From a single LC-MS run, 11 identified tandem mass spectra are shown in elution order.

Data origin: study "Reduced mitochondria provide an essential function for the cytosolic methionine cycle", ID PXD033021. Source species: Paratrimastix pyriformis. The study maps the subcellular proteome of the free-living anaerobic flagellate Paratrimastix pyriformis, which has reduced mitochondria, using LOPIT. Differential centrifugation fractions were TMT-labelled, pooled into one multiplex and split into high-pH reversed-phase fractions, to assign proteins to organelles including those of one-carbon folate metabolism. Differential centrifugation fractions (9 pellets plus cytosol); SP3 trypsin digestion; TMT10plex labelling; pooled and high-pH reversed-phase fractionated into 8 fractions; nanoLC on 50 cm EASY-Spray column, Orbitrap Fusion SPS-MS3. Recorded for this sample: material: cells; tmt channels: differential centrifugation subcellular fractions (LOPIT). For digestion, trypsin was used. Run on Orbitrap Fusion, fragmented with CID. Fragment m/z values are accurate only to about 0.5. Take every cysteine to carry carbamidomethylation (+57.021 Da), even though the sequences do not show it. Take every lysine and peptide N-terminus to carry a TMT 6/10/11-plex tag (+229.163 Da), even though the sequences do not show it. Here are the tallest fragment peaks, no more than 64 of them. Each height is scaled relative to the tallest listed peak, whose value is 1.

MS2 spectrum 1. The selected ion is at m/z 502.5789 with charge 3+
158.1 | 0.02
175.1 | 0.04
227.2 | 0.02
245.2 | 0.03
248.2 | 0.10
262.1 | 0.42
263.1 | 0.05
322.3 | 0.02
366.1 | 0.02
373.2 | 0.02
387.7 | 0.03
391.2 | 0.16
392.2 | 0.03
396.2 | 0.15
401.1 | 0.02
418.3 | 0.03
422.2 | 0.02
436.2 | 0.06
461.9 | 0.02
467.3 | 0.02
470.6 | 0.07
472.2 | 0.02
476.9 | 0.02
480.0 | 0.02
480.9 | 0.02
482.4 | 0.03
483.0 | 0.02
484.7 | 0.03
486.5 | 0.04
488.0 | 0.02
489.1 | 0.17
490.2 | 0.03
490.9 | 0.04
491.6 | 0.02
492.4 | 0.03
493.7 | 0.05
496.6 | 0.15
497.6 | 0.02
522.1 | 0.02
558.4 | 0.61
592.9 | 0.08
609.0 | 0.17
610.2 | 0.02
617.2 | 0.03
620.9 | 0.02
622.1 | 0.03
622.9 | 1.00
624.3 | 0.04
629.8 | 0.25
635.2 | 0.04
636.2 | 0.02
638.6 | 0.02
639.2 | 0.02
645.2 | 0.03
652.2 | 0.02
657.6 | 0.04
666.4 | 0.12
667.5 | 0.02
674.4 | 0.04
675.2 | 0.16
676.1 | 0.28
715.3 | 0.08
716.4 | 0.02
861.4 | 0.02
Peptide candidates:
- GMAPEREDESR (confident)
Formula: C57[13C]4H101N18[15N]O23S; Theoretical neutral mass: 1504.7143 Da; Bond coverage: 6 of 10; Species: Paratrimastix pyriformis; Neutral mass: 1504.715 Da; Order not shown by the fragments: G1-M2, A3-E5, E7-D8
Fragment matches: 175.1: y1, 262.1: y2, 373.2: y3-H2O, 391.2: y3, 392.2: y3 iso1, 396.2: y6^2+, 418.3: b2, 436.2: b6^2+, 489.1: b3 or y4-NH3, 496.6: prec-H2O^3+, 558.4: b8^2+, 617.2: y5-H2O, 622.9: b9^2+, 635.2: y5, 636.2: y5 iso1, 666.4: b10^2+, 715.3: b5, 716.4: b5 iso1

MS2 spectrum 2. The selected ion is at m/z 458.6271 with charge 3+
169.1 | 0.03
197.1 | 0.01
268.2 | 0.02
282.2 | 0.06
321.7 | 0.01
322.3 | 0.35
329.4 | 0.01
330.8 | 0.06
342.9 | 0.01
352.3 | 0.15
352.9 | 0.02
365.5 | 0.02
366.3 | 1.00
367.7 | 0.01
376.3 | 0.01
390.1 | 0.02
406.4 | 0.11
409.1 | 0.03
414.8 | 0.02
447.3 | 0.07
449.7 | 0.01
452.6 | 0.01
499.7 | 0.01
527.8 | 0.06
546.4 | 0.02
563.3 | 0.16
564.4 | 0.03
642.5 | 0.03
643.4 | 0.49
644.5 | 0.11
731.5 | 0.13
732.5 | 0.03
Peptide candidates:
- VPHPAPVAK (confident)
Formula: C59[13C]8H110N14[15N]2O14; Theoretical neutral mass: 1372.8597 Da; Bond coverage: 4 of 8; Species: Paratrimastix pyriformis; Neutral mass: 1372.859 Da; Order not shown by the fragments: V1-H3, P6-V7, A8-K9
Fragment matches: 282.2: b3^2+, 322.3: y4^2+, 330.8: b4^2+, 366.3: b5^2+, 406.4: y6^2+, 447.3: y2, 563.3: b3, 564.4: b3 iso1, 642.5: b4-H2O, 643.4: y4, 644.5: y4 iso1, 731.5: b5, 732.5: b5 iso1

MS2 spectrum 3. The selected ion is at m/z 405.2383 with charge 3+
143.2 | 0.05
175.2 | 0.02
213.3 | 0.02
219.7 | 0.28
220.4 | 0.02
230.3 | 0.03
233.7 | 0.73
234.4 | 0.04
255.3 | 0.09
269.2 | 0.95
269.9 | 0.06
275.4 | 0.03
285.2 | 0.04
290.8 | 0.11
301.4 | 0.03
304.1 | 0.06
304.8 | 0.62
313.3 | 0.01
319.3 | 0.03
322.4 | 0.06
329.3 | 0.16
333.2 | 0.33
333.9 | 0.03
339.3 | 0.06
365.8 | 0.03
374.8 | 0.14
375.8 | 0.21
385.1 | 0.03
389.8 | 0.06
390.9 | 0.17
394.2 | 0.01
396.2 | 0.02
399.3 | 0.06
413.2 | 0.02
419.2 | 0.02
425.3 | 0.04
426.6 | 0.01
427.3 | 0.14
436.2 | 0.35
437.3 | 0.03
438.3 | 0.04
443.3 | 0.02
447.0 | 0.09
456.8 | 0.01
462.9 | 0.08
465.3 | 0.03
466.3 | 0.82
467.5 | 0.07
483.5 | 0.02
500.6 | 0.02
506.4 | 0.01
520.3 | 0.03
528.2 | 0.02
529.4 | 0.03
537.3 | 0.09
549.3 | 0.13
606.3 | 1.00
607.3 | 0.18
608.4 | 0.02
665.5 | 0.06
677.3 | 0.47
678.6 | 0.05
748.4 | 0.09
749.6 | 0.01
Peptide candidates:
- VHAAGINFR (confident)
Formula: C52[13C]4H89N16[15N]O13; Theoretical neutral mass: 1212.6930 Da; Bond coverage: 8 of 8; Species: Paratrimastix pyriformis; Neutral mass: 1212.693 Da; Order not shown by the fragments: none
Fragment matches: 175.2: y1, 233.7: b2^2+, 269.2: b3^2+, 275.4: y4^2+, 304.8: b4^2+, 329.3: b1, 333.2: b5^2+, 339.3: y6^2+, 374.8: y7^2+, 389.8: b6^2+, 436.2: y3, 437.3: y3 iso1, 447.0: b7^2+, 466.3: b2, 467.5: b2 iso1, 537.3: b3, 549.3: y4, 606.3: y5, 607.3: y5 iso1, 665.5: b5, 677.3: y6, 748.4: y7

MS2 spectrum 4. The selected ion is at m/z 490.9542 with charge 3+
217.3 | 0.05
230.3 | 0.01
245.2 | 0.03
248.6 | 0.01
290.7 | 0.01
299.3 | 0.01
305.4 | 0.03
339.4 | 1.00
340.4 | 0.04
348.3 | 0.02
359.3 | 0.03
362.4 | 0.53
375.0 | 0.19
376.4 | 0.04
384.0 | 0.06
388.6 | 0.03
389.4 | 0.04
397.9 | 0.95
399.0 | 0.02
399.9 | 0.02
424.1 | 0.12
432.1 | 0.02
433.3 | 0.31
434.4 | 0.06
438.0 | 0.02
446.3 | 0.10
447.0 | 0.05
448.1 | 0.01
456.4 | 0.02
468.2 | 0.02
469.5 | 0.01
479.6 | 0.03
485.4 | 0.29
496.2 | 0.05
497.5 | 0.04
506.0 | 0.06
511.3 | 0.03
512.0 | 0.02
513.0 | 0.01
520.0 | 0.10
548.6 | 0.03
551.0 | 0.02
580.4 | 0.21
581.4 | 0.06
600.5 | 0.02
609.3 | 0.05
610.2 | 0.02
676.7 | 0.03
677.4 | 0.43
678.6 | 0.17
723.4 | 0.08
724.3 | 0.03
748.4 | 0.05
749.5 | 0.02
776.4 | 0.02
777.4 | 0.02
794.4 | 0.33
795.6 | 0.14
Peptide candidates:
- EHLNAPFGK (confident)
Formula: C62[13C]8H109N15[15N]2O17; Theoretical neutral mass: 1469.8396 Da; Bond coverage: 7 of 8; Species: Paratrimastix pyriformis; Neutral mass: 1469.841 Da; Order not shown by the fragments: E1-H2
Fragment matches: 339.4: y4^2+, 362.4: b4^2+, 375.0: y5^2+, 376.4: y1, 397.9: b5^2+, 433.3: y2, 434.4: y2 iso1, 446.3: b6^2+, 496.2: b2, 520.0: b7^2+, 580.4: y3, 609.3: b3, 610.2: b3 iso1, 677.4: y4, 678.6: y4 iso1, 723.4: b4, 724.3: b4 iso1, 748.4: y5, 749.5: y5 iso1, 776.4: b5-H2O, 794.4: b5

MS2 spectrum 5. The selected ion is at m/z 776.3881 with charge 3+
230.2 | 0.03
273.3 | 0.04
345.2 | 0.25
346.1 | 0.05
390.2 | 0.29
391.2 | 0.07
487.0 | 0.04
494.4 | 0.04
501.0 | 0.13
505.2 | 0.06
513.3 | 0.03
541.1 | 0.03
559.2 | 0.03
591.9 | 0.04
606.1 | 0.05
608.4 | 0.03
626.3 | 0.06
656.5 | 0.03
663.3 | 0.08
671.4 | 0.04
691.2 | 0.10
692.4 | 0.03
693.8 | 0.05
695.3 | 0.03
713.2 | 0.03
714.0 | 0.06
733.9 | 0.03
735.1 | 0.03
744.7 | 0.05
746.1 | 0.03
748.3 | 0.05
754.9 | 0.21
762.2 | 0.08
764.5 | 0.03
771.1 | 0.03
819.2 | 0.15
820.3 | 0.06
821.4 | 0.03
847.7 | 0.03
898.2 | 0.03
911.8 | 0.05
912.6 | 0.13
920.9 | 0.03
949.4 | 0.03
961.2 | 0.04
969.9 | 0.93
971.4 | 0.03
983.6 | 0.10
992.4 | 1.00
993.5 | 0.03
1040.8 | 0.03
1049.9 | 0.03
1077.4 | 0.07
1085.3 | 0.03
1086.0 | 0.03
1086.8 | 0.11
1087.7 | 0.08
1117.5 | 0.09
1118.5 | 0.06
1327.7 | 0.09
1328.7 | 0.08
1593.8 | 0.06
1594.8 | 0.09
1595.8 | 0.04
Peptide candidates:
- DPALSMRPLPAEEGEDGTGR (confident)
Formula: C94[13C]4H160N27[15N]O35S; Theoretical neutral mass: 2326.1426 Da; Bond coverage: 11 of 19; Species: Paratrimastix pyriformis; Neutral mass: 2326.142 Da; Order not shown by the fragments: P2-A3, S5-R7, P8-L9, P10-A11, G17-R20
Fragment matches: 345.2: b1, 390.2: y4, 391.2: y4 iso1, 501.0: b7^2+, 505.2: y5, 513.3: b3, 559.2: y11^2+, 608.4: b4-H2O, 626.3: b4, 691.2: y7, 692.4: y7 iso1, 754.9: b12^2+, 819.2: b13^2+, 847.7: b14^2+, 949.4: y9, 969.9: b16^2+, 992.4: y19^2+, 1117.5: y11, 1118.5: y11 iso1, 1327.7: y13, 1328.7: y13 iso1

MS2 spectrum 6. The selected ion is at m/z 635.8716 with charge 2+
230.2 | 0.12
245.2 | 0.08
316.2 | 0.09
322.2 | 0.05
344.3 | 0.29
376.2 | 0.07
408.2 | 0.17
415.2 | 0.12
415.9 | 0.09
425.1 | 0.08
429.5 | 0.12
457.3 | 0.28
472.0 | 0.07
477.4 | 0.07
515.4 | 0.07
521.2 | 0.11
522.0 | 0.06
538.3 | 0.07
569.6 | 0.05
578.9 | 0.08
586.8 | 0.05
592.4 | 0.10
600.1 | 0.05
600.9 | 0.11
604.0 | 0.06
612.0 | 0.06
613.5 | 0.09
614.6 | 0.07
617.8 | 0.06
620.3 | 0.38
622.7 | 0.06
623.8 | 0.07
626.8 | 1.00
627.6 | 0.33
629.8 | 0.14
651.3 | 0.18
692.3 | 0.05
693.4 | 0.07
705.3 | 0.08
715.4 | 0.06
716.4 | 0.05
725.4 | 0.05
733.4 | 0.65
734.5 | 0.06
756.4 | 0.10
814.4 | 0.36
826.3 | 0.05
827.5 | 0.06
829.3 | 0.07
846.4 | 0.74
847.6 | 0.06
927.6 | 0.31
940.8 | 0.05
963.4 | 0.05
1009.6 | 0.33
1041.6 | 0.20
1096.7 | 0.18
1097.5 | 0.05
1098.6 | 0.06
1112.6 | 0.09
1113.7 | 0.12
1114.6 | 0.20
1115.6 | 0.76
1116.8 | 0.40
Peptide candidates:
- NLYLLYSR (confident)
Formula: C57[13C]4H96N13[15N]O15; Theoretical neutral mass: 1269.7284 Da; Bond coverage: 7 of 7; Species: Paratrimastix pyriformis; Neutral mass: 1269.729 Da; Order not shown by the fragments: none
Fragment matches: 245.2: y2-NH3, 316.2: a1, 344.3: b1, 408.2: y3-NH3 or y6^2+, 425.1: y3, 429.5: a2, 457.3: b2, 521.2: y4-NH3, 538.3: y4, 592.4: a3, 620.3: b3, 626.8: prec-H2O^2+, 651.3: y5, 715.4: b4-H2O, 733.4: b4, 734.5: b4 iso1, 814.4: y6, 846.4: b5, 847.6: b5 iso1, 927.6: y7, 1009.6: b6, 1096.7: b7, 1097.5: b7 iso1

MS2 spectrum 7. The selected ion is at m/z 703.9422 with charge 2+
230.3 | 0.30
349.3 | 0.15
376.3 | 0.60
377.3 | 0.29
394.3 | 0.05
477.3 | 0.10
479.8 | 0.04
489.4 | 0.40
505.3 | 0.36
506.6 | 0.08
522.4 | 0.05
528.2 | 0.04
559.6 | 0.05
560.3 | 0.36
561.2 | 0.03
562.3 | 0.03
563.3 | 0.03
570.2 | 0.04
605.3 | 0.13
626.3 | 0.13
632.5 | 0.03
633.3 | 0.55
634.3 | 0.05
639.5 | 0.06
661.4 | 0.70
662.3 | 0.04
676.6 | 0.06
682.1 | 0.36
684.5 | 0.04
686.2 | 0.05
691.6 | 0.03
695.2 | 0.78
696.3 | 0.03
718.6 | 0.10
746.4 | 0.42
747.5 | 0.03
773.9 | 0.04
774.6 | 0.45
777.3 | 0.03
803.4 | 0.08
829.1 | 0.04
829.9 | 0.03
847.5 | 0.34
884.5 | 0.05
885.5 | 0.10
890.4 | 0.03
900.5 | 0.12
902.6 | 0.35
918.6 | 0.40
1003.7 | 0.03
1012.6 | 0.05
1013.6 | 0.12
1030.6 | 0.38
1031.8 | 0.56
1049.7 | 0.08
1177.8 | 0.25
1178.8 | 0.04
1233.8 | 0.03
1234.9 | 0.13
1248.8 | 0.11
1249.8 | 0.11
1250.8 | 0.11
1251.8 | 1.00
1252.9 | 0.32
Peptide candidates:
- FQQLTALK (confident)
Formula: C60[13C]8H113N13[15N]2O16; Theoretical neutral mass: 1405.8699 Da; Bond coverage: 7 of 7; Species: Paratrimastix pyriformis; Neutral mass: 1405.870 Da; Order not shown by the fragments: none
Fragment matches: 349.3: a1, 376.3: y1, 477.3: a2, 489.4: y2, 505.3: b2, 560.3: y3, 561.2: y3 iso1, 605.3: a3, 633.3: b3, 634.3: b3 iso1, 661.4: y4, 662.3: y4 iso1, 695.2: prec-H2O^2+, 746.4: b4, 747.5: b4 iso1, 774.6: y5, 847.5: b5, 884.5: y6-H2O, 885.5: y6-NH3, 890.4: a6, 900.5: b6-H2O, 902.6: y6, 918.6: b6, 1012.6: y7-H2O, 1013.6: b7-H2O or y7-NH3, 1030.6: y7

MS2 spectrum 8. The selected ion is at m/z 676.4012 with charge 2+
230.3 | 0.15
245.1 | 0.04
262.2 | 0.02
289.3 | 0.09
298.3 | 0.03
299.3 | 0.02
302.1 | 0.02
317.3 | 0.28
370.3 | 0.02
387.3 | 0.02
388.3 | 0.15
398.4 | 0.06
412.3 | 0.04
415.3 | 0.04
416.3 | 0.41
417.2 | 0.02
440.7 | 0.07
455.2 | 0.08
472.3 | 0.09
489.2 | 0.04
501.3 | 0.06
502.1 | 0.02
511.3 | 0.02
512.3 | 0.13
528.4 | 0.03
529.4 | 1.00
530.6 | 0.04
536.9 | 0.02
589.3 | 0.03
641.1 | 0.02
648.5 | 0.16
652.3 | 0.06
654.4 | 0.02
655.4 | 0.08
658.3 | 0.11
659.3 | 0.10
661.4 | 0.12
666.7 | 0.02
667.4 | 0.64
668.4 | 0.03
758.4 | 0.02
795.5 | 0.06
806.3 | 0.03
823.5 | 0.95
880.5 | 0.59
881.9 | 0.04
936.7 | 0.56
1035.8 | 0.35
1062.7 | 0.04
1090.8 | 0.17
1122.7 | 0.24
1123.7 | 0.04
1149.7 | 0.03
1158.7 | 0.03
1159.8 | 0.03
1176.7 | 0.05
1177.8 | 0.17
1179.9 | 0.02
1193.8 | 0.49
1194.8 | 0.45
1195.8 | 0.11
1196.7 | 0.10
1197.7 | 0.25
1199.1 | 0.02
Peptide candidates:
- SVLFFGPLSR (confident)
Formula: C62[13C]4H103N14[15N]O15; Theoretical neutral mass: 1350.7863 Da; Bond coverage: 6 of 9; Species: Paratrimastix pyriformis; Neutral mass: 1350.788 Da; Order not shown by the fragments: F4-G6, P7-L8
Fragment matches: 245.1: y2-NH3, 262.2: y2, 289.3: a1, 317.3: b1, 388.3: a2, 398.4: b2-H2O, 412.3: y7^2+, 416.3: b2, 417.2: b2 iso1, 472.3: y4, 512.3: y5-NH3, 529.4: y5 or b3, 648.5: a4, 658.3: y6-H2O or b4-H2O, 667.4: prec-H2O^2+, 823.5: y7, 880.5: b6, 936.7: y8, 1035.8: y9, 1062.7: a8, 1090.8: b8, 1149.7: a9, 1177.8: b9

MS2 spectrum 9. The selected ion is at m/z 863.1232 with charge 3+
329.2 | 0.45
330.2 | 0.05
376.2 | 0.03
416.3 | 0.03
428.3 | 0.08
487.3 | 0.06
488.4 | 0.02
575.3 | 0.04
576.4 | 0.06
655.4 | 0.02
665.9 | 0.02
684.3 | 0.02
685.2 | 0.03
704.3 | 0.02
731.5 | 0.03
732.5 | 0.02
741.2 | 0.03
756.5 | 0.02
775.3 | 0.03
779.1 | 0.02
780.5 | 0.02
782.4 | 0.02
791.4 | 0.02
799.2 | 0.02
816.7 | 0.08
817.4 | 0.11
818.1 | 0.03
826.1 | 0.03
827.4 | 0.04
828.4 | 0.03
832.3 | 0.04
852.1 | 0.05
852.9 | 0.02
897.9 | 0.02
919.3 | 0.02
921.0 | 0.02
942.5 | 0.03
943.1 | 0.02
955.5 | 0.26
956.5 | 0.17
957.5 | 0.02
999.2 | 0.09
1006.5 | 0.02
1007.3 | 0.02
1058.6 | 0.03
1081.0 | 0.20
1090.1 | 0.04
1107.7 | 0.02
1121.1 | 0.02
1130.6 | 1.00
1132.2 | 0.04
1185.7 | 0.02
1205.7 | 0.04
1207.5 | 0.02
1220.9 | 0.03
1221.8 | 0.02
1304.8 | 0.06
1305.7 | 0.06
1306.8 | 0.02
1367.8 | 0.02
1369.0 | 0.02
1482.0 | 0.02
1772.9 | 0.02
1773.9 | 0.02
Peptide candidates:
- WAPATAQPPAFITSSGAEFVPGR (confident)
Formula: C117[13C]4H180N29[15N]O33; Theoretical neutral mass: 2586.3434 Da; Bond coverage: 13 of 22; Species: Paratrimastix pyriformis; Neutral mass: 2586.348 Da; Order not shown by the fragments: P3-A4, P8-I12, S14-G16, P21-R23
Fragment matches: 329.2: y3, 416.3: b1, 428.3: y4, 487.3: b2, 488.4: b2 iso1, 575.3: y5, 655.4: b4, 704.3: y6, 756.5: b5, 775.3: y7, 817.4: y16^2+, 826.1: b14-H2O^2+, 827.4: b6, 942.5: b17^2+, 955.5: b7, 956.5: b7 iso1, 1006.5: y10, 1081.0: b19^2+, 1107.7: y11

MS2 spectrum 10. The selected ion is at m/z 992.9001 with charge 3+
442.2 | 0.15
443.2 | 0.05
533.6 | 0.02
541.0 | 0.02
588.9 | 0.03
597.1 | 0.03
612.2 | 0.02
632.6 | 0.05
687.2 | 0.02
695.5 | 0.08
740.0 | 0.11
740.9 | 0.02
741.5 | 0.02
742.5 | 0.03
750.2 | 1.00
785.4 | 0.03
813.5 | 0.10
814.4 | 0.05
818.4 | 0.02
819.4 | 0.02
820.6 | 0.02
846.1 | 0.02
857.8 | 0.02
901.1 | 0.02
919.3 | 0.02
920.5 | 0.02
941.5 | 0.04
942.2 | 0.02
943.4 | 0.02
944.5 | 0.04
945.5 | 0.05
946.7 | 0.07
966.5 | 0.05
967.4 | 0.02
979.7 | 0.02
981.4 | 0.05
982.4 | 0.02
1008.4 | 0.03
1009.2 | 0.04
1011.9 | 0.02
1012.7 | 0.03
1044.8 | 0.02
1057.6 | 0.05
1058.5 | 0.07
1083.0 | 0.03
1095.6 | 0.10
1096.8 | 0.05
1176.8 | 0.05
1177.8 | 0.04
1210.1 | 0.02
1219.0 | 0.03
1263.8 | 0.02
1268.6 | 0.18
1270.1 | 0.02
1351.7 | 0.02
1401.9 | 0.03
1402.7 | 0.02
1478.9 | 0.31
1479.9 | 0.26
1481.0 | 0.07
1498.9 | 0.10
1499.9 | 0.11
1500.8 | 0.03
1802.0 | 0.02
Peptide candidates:
- AILSQAPANPASGAPPQPLGPLSAVPLGR (confident)
Formula: C131[13C]4H223N36[15N]O38; Theoretical neutral mass: 2975.6759 Da; Bond coverage: 9 of 28; Species: Paratrimastix pyriformis; Neutral mass: 2975.678 Da; Order not shown by the fragments: A1-Q5, P7-A8, P10-G13, P15-Q17, P18-L19, G20-V25, P26-R29
Fragment matches: 442.2: y4, 443.2: y4 iso1, 588.9: y12^2+, 695.5: b13-H2O^2+, 740.0: b14^2+, 742.5: b5, 750.2: y15^2+, 785.4: y16^2+, 813.5: b6, 814.4: b6 iso1, 941.5: y20^2+, 966.5: y10, 967.4: y10 iso1, 981.4: b8, 982.4: b8 iso1, 1095.6: b9, 1096.8: b9 iso1, 1176.8: y12, 1177.8: y12 iso1, 1268.6: b25^2+, 1478.9: b14, 1479.9: b14 iso1, 1498.9: y15, 1499.9: y15 iso1

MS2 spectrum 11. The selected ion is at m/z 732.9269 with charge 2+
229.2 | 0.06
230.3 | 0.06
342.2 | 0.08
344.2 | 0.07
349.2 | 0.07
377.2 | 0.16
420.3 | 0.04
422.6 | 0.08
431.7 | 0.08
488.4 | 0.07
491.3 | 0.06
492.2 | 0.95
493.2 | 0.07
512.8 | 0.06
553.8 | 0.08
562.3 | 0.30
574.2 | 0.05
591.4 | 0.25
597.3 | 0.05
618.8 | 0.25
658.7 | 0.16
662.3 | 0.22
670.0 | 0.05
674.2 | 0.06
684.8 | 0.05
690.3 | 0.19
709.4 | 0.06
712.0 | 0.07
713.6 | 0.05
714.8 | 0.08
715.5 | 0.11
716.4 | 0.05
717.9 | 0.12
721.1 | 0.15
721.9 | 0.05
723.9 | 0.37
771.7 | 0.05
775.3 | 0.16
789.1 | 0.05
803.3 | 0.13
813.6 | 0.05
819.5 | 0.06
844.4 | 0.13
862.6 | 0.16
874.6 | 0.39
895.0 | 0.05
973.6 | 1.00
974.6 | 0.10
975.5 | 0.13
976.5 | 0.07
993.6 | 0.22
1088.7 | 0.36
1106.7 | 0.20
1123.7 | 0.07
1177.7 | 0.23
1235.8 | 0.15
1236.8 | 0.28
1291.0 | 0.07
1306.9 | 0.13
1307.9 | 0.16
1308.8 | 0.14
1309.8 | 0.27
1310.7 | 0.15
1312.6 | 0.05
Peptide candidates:
- FDVALSMLALR (confident)
Formula: C64[13C]4H114N15[15N]O17S; Theoretical neutral mass: 1463.8373 Da; Bond coverage: 10 of 10; Species: Paratrimastix pyriformis; Neutral mass: 1463.839 Da; Order not shown by the fragments: none
Fragment matches: 342.2: y3-NH3, 349.2: a1, 377.2: b1, 492.2: b2, 493.2: b2 iso1, 591.4: b3, 662.3: b4, 690.3: y6, 723.9: prec-H2O^2+, 775.3: b5, 803.3: y7, 844.4: b6-H2O, 862.6: b6, 874.6: y8, 973.6: y9, 974.6: y9 iso1, 975.5: b7-H2O, 976.5: b7-H2O iso1, 993.6: b7, 1088.7: y10, 1106.7: b8, 1177.7: b9, 1291.0: b10